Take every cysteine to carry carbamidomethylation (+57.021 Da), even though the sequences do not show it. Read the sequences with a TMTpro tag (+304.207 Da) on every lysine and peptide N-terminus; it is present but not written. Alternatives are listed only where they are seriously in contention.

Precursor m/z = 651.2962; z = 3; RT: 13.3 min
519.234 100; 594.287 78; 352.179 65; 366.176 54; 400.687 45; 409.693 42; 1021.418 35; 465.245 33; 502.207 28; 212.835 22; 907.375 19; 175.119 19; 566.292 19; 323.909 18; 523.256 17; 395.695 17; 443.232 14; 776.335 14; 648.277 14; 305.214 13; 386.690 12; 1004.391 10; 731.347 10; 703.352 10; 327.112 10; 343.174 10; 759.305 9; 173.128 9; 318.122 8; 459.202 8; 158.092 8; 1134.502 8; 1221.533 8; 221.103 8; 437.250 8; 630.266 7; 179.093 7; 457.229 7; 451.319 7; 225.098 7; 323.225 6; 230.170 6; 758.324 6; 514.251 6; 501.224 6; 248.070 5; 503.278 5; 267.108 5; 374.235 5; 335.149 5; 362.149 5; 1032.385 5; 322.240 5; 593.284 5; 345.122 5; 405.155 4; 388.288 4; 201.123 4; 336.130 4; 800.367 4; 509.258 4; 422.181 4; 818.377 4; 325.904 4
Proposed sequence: CEHSINMQEPSCR
ID confidence: 0.99
Alternative assignments: none
Modifications: only the fixed ones
Theoretical neutral mass: 1950.8671 Da
Cleavages seen: 12 of 12
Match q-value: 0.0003
Neutral mass: 1950.867 Da
Peak assignments:
158.092 → y1-17
173.128 → internal-SI-28
175.119 → y1
201.123 → internal-SI
225.098 → internal-HS
248.070 → internal-SC
267.108 → internal-EH
305.214 → cleaved tag
318.122 → y2-17
327.112 → internal-PSC-18
335.149 → y2
345.122 → internal-PSC
366.176 → b3^2
400.687 → b4-18^2
405.155 → y3-17
409.693 → b4^2
422.181 → y3
437.250 → a1
457.229 → b5-18^2
465.245 → b1
501.224 → y4-18
502.207 → y4-17
514.251 → b6-18^2
519.234 → y4
523.256 → b6^2
566.292 → a2
594.287 → b2
630.266 → y5-18
648.277 → y5
703.352 → a3
731.347 → b3
758.324 → y6-18
759.305 → y6-17
776.335 → y6
800.367 → b4-18
818.377 → b4
907.375 → y7
1004.391 → y8-17
1021.418 → y8
1134.502 → y9
1221.533 → y10

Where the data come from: organism=Rattus norvegicus. Recorded for this sample: material: whole brain. Digestion was done with trypsin. The peptide ions were fragmented by HCD; the mass spectrometer was Orbitrap Fusion.